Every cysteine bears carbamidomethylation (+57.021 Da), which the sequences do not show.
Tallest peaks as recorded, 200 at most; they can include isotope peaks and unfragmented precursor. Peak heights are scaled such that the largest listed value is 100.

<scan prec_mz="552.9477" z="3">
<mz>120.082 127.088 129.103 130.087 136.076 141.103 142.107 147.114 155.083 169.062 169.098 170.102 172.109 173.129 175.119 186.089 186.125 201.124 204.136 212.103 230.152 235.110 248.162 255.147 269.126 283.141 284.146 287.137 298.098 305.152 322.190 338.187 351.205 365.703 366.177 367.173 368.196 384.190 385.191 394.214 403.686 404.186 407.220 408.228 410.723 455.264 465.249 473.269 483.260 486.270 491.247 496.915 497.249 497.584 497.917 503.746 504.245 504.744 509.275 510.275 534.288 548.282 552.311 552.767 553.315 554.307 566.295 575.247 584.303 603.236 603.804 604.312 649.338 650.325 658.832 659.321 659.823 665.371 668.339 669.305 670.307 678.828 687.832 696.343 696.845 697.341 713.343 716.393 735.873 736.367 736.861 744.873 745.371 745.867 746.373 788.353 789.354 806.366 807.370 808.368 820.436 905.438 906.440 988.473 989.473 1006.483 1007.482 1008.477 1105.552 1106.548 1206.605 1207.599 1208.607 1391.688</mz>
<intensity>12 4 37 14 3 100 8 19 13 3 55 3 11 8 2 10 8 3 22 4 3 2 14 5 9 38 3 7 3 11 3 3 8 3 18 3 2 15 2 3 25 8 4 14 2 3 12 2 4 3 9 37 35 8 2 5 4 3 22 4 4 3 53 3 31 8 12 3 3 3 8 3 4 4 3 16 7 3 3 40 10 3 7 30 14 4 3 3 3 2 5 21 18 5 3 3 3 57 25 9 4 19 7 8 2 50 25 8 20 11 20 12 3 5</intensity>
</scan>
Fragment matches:
147.114	y1
204.136	y2
351.205	y3
408.228	y4
509.275	y5
669.305	y6
806.366	y7
403.686	y7++
905.438	y8
1006.483	y9
503.746	y9++
1105.552	y10
1206.605	y11
603.804	y11++
1391.688	y13
696.343	y13++
744.873	y14++
496.915	y14+++
169.098	b2
129.103	y1-H2O
130.087	y1-NH3
186.125	y2-H2O
788.353	y7-H2O
988.473	y9-H2O
658.832	y12-H2O++
659.321	y12-NH3++
687.832	y13-NH3++
735.873	y14-H2O++
141.103	a2
127.088	internal PG-CO
155.083	internal PG
173.129	internal TV-CO
186.089	internal GQ
201.124	internal TV
269.126	internal GQT-H2O
283.141	internal PGQ
287.137	internal GQT
298.098	internal HC
338.187	internal TVH
384.190	internal PGQT
483.260	internal PGQTV
120.082	F immonium
142.107	a2 isotope
170.102	b2 isotope
284.146	internal PGQ isotope
385.191	internal PGQT isotope
404.186	y7++ isotope
497.249	y14+++ isotope
497.584	y14+++ 2nd isotope
497.917	y14+++ 3rd isotope
504.245	y9++ isotope
504.744	y9++ 2nd isotope
510.275	y5 isotope
659.823	y12-NH3++ isotope
670.307	y6 isotope
696.845	y13++ isotope
697.341	y13++ 2nd isotope
745.371	y14++ isotope
745.867	y14++ 2nd isotope
746.373	y14++ 3rd isotope
807.370	y7 isotope
808.368	y7 2nd isotope
906.440	y8 isotope
989.473	y9-H2O isotope
1007.482	y9 isotope
1008.477	y9 2nd isotope
1106.548	y10 isotope
1207.599	y11 isotope
1208.607	y11 2nd isotope
Peptide candidates:
1. PAPGQTVTVHCTGFGK (prob. 99%)
Molecular formula: C72H113N21O22S; Error: +7.4 ppm; Share of listed intensity explained: 79%; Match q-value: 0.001; From protein: Peptidyl-prolyl cis-trans isomerase FKBP12 (FKBP12, Q8LGG0); Protein positions: 16-31; Organism: Arabidopsis thaliana; Neutral mass: 1655.821 Da

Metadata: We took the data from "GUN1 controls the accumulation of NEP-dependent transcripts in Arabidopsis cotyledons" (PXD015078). Sample: Arabidopsis thaliana. Conditions of this sample: strain: Col-0; genotype: wild type; material: seedlings (cotyledons); treatment: lincomycin; time: 6 days after sowing; extract: soluble protein fraction. The peptides come from proteins digested with trypsin. Instrument for these spectra: Q Exactive.